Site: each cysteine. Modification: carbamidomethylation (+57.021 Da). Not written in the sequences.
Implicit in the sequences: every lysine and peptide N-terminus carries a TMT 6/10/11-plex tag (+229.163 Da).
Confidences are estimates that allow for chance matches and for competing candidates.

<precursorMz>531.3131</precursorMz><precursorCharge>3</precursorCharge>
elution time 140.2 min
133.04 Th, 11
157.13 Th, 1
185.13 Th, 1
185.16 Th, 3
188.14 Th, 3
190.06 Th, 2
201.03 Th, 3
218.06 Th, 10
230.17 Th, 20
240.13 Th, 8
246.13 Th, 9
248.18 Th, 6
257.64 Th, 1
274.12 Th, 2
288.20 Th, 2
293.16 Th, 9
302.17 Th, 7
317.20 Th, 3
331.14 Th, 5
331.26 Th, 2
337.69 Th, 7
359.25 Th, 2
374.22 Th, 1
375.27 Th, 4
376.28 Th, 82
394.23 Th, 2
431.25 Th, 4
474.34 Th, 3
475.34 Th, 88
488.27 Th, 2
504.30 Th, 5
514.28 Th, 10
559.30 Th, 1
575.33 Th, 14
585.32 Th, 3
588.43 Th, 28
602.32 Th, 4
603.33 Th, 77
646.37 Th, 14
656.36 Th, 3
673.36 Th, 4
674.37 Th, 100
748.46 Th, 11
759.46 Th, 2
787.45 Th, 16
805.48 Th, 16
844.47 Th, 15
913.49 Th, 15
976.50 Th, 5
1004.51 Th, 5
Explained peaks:
b6: 674.37
y2: 475.34
y1: 376.28
b5: 603.33
y3: 588.43
intact tag: 230.17
y5: 805.48
b7: 787.45
b8: 844.47
a5: 575.33
a6: 646.37
y4: 748.46
C(cam) immonium: 133.04
b4-H2O: 514.28
int(GC): 218.06
int(CL-CO): 246.13
b9: 1004.51
int(LGC): 331.14
a9: 976.50
b3: 431.25
b5-H2O: 585.32
b1: 317.20
b6-H2O: 656.36
a7: 759.46
y1-NH3: 359.25
int(GC-CO): 190.06
int(CL): 274.12
int(AL): 185.13
int(AL-CO): 157.13
b2: 374.22
Best hit: SGGTAALGCLVK
Assignment confidence: 99%
PTMs: only the fixed ones; Elemental formula: C63[13C]8H124N16[15N]2O20S; Precursor mass error: +0.4 ppm; Explained intensity: 86%; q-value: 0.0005; Neutral mass: 1590.917 Da; Cleavage: one end was not made by the enzyme; Residues whose order the peaks leave open: T4-A5

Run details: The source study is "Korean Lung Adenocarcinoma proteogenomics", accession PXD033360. The specimen is from Homo sapiens. Experimental condition: material: lung tissue; clinical group: never-smoker lung adenocarcinoma without EGFR or ALK alteration; extract: tryptic peptides, high-pH reversed-phase fraction, global proteome; fraction: 12. The digestion used trypsin. For these measurements the instrument was Q Exactive and fragmentation was done by HCD.